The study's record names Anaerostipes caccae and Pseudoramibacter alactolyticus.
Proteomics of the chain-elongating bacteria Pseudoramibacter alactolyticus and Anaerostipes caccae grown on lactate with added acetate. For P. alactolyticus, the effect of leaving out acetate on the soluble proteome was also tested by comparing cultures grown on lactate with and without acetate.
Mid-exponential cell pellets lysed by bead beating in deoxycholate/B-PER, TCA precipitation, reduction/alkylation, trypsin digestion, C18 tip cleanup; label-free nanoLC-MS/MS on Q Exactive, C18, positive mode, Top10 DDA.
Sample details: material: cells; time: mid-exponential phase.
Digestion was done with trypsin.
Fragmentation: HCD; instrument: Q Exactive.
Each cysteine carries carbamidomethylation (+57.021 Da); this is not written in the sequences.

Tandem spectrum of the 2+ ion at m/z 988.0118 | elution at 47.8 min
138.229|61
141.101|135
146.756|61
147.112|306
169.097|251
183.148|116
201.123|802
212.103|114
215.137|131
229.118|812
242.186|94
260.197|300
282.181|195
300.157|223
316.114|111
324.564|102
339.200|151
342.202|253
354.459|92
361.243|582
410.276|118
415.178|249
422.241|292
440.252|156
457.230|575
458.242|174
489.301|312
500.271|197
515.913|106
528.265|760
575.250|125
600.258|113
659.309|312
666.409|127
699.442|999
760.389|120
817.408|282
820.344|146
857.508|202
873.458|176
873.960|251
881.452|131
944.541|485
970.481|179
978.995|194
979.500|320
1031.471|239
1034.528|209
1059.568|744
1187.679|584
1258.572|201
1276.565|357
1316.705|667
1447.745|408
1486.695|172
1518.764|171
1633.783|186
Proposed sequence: DILDAMEKDSGTPLQTLK
How sure: almost certain
Could also be: nothing close
Elemental formula: C84H143N21O31S; Calculated mass: 1973.9980 Da; Precursor mass error: +5.6 ppm; Matched intensity: 73%; Bond coverage: 13 of 17; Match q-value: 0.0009; Source protein: Glycerol kinase (glpK, E6MJW5); Taxon: Pseudoramibacter alactolyticus; Precursor neutral mass: 1974.009 Da; Stretches of unproven order: D1-I2, E7-K8, G11-T12, P13-L14
Ions assigned:
147.112: y1+
201.123: a2+
215.137: TL internal
229.118: b2+
242.186: y2-H2O+
260.197: y2+
300.157: LDA internal
339.200: PLQ internal
342.202: b3+
361.243: y3+
440.252: TPLQ internal
457.230: b4+
489.301: y4+
500.271: a5+
528.265: b5+
659.309: b6+
699.442: y6+
817.408: y15++
857.508: y8+
873.960: y16++
944.541: y9+
978.995: precursor-H2O++
979.500: precursor-NH3++
1031.471: b9+
1059.568: y10+
1258.572: b12-H2O+
1276.565: b12+
1316.705: y12+
1447.745: y13+
1486.695: b14+
1518.764: y14+